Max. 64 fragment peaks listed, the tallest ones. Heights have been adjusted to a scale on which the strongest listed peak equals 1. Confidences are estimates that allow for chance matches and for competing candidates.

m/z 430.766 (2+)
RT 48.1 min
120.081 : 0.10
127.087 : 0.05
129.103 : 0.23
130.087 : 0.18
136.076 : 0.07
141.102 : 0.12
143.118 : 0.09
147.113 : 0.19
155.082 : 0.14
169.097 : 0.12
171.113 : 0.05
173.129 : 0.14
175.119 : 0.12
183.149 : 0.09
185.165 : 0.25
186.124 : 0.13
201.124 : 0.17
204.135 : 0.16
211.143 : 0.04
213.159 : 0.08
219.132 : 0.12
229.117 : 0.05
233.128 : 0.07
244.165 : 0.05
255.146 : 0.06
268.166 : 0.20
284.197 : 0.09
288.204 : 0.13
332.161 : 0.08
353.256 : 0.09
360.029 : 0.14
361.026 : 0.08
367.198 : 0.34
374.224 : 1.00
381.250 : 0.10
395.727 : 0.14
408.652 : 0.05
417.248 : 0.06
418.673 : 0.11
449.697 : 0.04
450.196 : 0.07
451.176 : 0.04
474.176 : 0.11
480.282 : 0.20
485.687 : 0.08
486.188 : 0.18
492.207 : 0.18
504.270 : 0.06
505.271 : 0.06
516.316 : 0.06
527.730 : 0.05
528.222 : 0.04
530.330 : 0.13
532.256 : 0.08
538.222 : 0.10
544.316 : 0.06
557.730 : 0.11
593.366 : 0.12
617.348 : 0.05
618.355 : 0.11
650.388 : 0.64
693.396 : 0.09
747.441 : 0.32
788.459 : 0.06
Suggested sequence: LPGIIYGK
Match confidence: near certain, 99%
Modifications: none
Calculated mass: 859.5167 Da
Explained intensity: 54%
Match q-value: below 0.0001
Observed mass: 859.517 Da
Identified fragments: int. PG-CO (127.087) | y1-H2O (129.103) | y1-NH3 (130.087) | immonium Y (136.076) | int. GI-CO (143.118) | y1 (147.113) | int. PG (155.082) | int. GI (171.113) | a2 (183.149) | y2-H2O (186.124) | y2 (204.135) | b2 (211.143) | b3 (268.166) | int. GII (284.197) | a4 (353.256) | y3 (367.198) | y7^2 (374.224) | b4 (381.250) | y4 (480.282) | int. PGIIY (544.316) | y5 (593.366) | y6 (650.388) | y7 (747.441)

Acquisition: The biological source of the sample is Moorella thermoacetica ATCC 39073. Recorded for this sample: strain: ATCC 39073. Digestion enzyme: trypsin. Spectra from Orbitrap Fusion Lumos, fragmentation method HCD.